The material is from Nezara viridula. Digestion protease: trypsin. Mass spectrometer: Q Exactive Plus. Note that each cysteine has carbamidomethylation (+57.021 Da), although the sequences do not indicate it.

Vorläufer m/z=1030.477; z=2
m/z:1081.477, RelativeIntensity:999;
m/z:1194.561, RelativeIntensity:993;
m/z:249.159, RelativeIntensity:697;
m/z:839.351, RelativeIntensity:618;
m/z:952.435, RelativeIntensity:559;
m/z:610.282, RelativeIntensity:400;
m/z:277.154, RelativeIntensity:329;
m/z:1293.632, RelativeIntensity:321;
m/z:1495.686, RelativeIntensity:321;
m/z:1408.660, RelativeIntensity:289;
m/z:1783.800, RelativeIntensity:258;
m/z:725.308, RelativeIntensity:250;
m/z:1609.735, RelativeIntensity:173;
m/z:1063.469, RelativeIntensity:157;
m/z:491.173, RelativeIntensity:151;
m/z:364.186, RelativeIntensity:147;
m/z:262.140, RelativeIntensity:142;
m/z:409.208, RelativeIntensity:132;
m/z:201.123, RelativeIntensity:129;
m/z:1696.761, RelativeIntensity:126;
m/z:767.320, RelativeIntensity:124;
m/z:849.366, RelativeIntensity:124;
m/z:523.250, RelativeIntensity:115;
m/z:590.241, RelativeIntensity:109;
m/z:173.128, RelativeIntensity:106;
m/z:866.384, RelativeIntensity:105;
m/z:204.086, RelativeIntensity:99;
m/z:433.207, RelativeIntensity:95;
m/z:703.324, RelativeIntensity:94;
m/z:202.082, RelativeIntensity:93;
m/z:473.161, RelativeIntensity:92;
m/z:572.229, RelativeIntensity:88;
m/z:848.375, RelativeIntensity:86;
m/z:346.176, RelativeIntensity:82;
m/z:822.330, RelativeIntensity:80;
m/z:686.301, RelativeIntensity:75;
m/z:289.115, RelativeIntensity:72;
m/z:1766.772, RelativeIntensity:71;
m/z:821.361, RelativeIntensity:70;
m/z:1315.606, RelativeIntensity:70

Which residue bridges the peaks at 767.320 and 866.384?
The spacing comes out at 99.064. That corresponds to valine (V), residue mass 99.068.

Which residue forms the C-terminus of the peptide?
K = lysine.

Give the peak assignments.
ion	m/z
y2 +DK	262.14
y3 +F	409.21
y4 +N	523.25
y5 +S	610.28
y6 +D	725.31
y7 +N	839.35
y8 +L	952.44
y9 +E	1081.48
y10 +I	1194.56
y11 +V	1293.63
y12 +D	1408.66
y13 +S	1495.69
y14 +N	1609.74
y15 +S	1696.76
y16 +S	1783.80
b2 +LY	277.15
b3 +S	364.19
b7	767.32
b8 +V	866.38
y7-17	822.33
y9-18	1063.47
y16-17	1766.77
b3-18	346.18
b4-18	433.21
b8-18	848.38
b8-17	849.37
a2	249.16
int SN	202.08
int SSN	289.12

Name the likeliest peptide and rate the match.
LYSSNSDVIELNDSNFDK
Posterior probability: 99%